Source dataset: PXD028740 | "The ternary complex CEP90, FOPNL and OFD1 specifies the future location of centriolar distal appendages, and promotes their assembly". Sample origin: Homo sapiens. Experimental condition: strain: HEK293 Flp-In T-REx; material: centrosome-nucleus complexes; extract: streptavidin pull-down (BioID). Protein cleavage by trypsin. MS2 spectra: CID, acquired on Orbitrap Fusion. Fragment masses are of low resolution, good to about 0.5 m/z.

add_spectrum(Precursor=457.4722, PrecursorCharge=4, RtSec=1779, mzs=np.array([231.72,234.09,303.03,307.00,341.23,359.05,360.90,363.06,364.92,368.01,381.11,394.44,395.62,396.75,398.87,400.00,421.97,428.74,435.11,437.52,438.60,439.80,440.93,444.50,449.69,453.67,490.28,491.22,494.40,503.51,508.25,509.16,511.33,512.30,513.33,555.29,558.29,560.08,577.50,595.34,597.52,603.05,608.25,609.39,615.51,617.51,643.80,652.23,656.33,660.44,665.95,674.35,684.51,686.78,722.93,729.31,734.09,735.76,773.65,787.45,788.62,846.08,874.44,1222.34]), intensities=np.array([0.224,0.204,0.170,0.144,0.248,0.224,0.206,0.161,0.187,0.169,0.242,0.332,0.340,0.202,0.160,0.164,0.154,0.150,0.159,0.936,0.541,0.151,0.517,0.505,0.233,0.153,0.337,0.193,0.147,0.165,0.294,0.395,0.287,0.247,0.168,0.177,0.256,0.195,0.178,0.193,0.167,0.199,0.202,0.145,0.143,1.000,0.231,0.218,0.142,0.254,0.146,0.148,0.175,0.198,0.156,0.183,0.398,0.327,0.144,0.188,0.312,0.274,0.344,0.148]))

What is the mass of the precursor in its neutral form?
Applying (m/z − 1.00728) × 4 yields 1825.860 Da.

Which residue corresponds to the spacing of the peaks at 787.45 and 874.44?
The spacing of 86.99 matches serine (S), whose residue mass is 87.03.

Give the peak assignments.
234.09 (y2); 363.06 (y3); 394.44 (y7++); 437.52 (y8++ or b4); 440.93 (y12+++); 490.28 (b5-H2O); 508.25 (b5); 511.33 (y9++); 595.34 (y5-H2O); 608.25 (b12++); 660.44 (y12++); 674.35 (b7-H2O); 787.45 (y7); 874.44 (y8)

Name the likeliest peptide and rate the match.
EIHGAPSNFSSSHLESK
Conf.: confident

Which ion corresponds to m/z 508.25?
What appears at m/z 508.25 is b5, namely the first 5 residues (EIHGA), charge 1+.